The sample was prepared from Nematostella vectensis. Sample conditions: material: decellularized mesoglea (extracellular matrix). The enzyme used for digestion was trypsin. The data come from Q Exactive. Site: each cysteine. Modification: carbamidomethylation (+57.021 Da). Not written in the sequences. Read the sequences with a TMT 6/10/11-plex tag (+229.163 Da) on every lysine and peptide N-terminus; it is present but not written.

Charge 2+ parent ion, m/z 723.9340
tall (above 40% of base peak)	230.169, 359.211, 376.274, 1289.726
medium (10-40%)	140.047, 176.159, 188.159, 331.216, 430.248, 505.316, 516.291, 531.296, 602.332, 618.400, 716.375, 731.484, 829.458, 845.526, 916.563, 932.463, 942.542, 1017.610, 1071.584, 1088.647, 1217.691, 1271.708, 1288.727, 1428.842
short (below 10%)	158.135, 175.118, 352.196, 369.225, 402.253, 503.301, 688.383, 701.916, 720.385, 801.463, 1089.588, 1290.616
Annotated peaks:
mz,ion
376.274,y1 +K
505.316,y2 +E
618.400,y3 +L
731.484,y4 +L
845.526,y5 +N
916.563,y6 +A
1017.610,y7 +T
1088.647,y8 +A
359.211,b1 +E
430.248,b2 +A
531.296,b3 +T
602.332,b4 +A
716.375,b5 +N
829.458,b6 +L
942.542,b7 +L
1071.584,b8 +E
331.216,a1
402.253,a2
503.301,a3
688.383,a5
801.463,a6
230.169,whole tag
Candidate: EATANLLEK
Certainty: 99%
Modifications: only the fixed ones; Molecular formula: C58[13C]8H113N13[15N]2O20; Precursor mass error: +2.7 ppm; Explained intensity: 66%; Backbone bonds with an ion: 8 of 8; From protein: Tr-type G domain-containing protein (NEMVEDRAFT_v1g162182, A7RSB9); Position in protein: 282-290; Order not shown by the fragments: none